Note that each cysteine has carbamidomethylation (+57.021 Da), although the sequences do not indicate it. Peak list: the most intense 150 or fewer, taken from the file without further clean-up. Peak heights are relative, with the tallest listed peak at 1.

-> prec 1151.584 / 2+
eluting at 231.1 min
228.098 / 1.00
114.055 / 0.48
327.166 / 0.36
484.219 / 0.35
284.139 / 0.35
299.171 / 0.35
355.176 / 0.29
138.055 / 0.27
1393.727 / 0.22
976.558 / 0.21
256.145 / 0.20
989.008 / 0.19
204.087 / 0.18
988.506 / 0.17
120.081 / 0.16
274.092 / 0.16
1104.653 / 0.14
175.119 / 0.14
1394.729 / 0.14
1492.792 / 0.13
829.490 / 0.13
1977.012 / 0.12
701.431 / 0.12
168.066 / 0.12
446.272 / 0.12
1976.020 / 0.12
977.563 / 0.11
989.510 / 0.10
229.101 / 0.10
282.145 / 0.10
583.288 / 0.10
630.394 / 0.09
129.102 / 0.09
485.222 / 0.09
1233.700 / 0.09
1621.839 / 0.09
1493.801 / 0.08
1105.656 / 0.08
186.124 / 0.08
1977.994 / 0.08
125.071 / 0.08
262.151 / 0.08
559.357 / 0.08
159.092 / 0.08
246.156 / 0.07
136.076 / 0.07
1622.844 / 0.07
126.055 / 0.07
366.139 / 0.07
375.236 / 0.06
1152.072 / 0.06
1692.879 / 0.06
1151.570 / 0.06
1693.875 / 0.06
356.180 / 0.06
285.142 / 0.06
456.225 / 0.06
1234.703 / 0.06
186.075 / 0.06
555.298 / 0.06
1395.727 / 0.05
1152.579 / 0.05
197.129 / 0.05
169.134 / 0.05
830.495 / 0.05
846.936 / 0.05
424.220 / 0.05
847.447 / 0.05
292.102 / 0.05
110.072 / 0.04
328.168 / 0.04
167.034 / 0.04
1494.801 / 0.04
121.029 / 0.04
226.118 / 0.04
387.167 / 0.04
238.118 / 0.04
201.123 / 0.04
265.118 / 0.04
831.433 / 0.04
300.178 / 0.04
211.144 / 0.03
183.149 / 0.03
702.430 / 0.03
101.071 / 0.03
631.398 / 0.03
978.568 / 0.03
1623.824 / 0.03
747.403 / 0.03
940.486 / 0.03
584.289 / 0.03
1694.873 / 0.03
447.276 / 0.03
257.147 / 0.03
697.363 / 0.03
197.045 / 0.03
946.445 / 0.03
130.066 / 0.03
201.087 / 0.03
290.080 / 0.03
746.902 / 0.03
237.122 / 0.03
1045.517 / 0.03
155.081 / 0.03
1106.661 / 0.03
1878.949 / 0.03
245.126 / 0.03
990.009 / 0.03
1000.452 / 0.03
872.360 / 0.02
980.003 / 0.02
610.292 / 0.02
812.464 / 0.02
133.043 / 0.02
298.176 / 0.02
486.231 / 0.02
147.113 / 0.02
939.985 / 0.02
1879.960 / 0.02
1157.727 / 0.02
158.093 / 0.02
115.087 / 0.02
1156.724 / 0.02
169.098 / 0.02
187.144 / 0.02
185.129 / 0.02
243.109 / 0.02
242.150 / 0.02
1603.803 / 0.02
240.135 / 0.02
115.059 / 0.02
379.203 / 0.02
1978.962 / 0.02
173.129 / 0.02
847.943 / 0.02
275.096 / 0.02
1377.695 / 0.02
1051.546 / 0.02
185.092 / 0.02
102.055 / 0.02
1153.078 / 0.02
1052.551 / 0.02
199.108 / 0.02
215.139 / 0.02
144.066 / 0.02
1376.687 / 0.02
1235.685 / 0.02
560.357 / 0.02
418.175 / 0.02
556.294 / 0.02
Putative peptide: [+42.0106]-ANVPWAEVCEKFQAALALSR
Confidence in the match: 0.99
Modified residues: acetylation on the N-terminus; Elemental formula: C103H160N28O30S; Theoretical neutral mass: 2301.1576 Da; Explained intensity: 73%; Bond coverage: 19 of 19; Source protein: KIF-binding protein (KIFBP, Q96EK5); Position in protein: 2-21; Protein's organism: Homo sapiens; Neutral mass: 2301.153 Da
What each peak is: 101.071 -> immonium Q, 102.055 -> immonium E, 114.055 -> b1, 115.059 -> b1 M+1, 120.081 -> immonium F, 133.043 -> immonium C(cam), 158.093 -> y1-17, 159.092 -> immonium W, 169.134 -> VP-28 internal, 173.129 -> LS-28 internal, 175.119 -> y1, 185.129 -> AL internal, 197.129 -> VP internal, 201.087 -> AE internal, 201.123 -> LS internal, 228.098 -> b2, 229.101 -> b2 M+1, 245.126 -> y2-17, 256.145 -> PW-28 internal, 257.147 -> PW-28 internal M+1, 262.151 -> y2, 284.139 -> PW internal, 285.142 -> PW internal M+1, 290.080 -> CE internal, 299.171 -> a3, 300.178 -> a3 M+1, 327.166 -> b3, 328.168 -> b3 M+1, 355.176 -> PWA internal, 356.180 -> PWA internal M+1, 375.236 -> y3, 387.167 -> WAE internal, 418.175 -> CEK internal, 424.220 -> b4, 446.272 -> y4, 447.276 -> y4 M+1, 484.219 -> PWAE internal, 485.222 -> PWAE internal M+1, 559.357 -> y5, 560.357 -> y5 M+1, 583.288 -> PWAEV internal, 584.289 -> PWAEV internal M+1, 630.394 -> y6, 631.398 -> y6 M+1, 697.363 -> y12^2, 701.431 -> y7, 702.430 -> y7 M+1, 746.902 -> y13^2, 747.403 -> y13^2 M+1, 812.464 -> y8-17, 829.490 -> y8, 830.495 -> y8 M+1, 846.936 -> y15^2, 939.985 -> y16^2, 940.486 -> y16^2 M+1, 976.558 -> y9, 977.563 -> y9 M+1, 978.568 -> y9 M+2, 980.003 -> y17-17^2, 988.506 -> y17^2, 989.008 -> y17^2 M+1, 989.510 -> y17^2 M+2, 990.009 -> y17^2 M+3, 1104.653 -> y10, 1105.656 -> y10 M+1, 1106.661 -> y10 M+2, 1233.700 -> y11, 1234.703 -> y11 M+1, 1393.727 -> y12, 1394.729 -> y12 M+1, 1395.727 -> y12 M+2, 1492.792 -> y13, 1493.801 -> y13 M+1, 1494.801 -> y13 M+2, 1621.839 -> y14, 1622.844 -> y14 M+1, 1692.879 -> y15, 1693.875 -> y15 M+1, 1694.873 -> y15 M+2, 1878.949 -> y16, 1879.960 -> y16 M+1, 1976.020 -> y17, 1977.012 -> y17 M+1

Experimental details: The sample is from Homo sapiens. The sample: strain: ZR-75-1; material: cultured breast cancer cells; health: breast carcinoma cell line; method: label-free LC-MS/MS, Q Exactive. Proteolytic enzyme: trypsin. For these spectra the fragmentation method was HCD.